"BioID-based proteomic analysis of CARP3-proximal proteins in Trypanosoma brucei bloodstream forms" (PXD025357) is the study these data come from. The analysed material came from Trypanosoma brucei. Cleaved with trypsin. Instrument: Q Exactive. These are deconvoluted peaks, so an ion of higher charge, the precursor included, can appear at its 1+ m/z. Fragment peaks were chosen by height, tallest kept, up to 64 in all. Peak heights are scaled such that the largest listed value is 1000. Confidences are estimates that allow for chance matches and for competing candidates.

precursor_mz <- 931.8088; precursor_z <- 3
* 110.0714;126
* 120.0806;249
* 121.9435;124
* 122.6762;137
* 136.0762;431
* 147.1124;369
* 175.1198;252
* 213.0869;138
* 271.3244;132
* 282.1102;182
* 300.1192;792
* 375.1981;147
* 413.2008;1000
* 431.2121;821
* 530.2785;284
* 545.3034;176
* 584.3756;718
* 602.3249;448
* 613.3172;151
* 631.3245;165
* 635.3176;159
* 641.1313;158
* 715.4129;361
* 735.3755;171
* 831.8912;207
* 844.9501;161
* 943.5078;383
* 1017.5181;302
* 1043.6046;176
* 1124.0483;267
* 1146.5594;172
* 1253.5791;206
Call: NLC[+57.0215]GHATALDSLIAQDAVEVLGGLAER (highly likely, 90%)
Explained intensity: 24%; Backbone bonds with an ion: 7 of 26; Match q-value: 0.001; Protein's organism: Trypanosoma brucei; Observed mass: 2792.405 Da; Order not fixed by the main ion series: N1-L12, I13-V18, E19-V20, G23-L24, A25-E26
Fragment matches:
602.32  y6
943.51  y9
715.41  y7
175.12  y1
831.89  b16-H2O++
1253.58  b12
545.30  y5
375.20  y3
110.07  imm H